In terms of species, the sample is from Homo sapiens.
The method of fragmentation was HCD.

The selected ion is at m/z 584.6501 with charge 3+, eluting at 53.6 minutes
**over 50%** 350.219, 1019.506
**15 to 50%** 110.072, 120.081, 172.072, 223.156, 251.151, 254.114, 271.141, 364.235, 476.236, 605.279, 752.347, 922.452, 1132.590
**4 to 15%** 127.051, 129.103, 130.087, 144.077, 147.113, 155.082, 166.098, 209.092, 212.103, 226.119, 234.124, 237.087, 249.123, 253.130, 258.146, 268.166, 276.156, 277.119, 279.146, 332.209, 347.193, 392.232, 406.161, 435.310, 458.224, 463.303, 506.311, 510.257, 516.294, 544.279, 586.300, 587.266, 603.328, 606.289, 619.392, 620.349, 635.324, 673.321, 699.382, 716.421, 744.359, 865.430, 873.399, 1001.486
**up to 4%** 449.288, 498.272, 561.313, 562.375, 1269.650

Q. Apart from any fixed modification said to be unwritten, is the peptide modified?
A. Negative.

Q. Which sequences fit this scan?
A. NGVVIHLPGLFEEAEK
How sure: near certain

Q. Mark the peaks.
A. 147.113 is y1 | 276.156 is y2 | 347.193 is y3 | 476.236 is y4 | 605.279 is y5 | 752.347 is y6 | 865.430 is y7 | 922.452 is y8 | 1019.506 is y9 | 510.257 is y9^2 | 1132.590 is y10 | 1269.650 is y11 | 635.324 is y11^2 | 172.072 is b2 | 271.141 is b3 | 620.349 is b6 | 129.103 is y1-18 | 130.087 is y1-17 | 258.146 is y2-18 | 458.224 is y4-18 | 587.266 is y5-18 | 253.130 is b3-18 | 254.114 is b3-17 | 603.328 is b6-17 | 144.077 is a2 | 155.082 is internal-PG | 223.156 is internal-IH-28 | 249.123 is internal-FE-28 | 251.151 is internal-IH | 268.166 is internal-LPG | 277.119 is internal-FE | 350.219 is internal-VIH | 364.235 is internal-IHL | 406.161 is internal-FEE | 449.288 is internal-VVIH | 463.303 is internal-VIHL | 544.279 is internal-PGLFE | 673.321 is internal-PGLFEE | 110.072 is imm(H) | 120.081 is imm(F)

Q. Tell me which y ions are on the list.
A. y1, y2, y3, y4, y5, y6, y7, y8, y9, y10 and y11.

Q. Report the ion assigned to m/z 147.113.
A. m/z 147.113 is labelled y1, which refers to the last residue (K), charge 1+.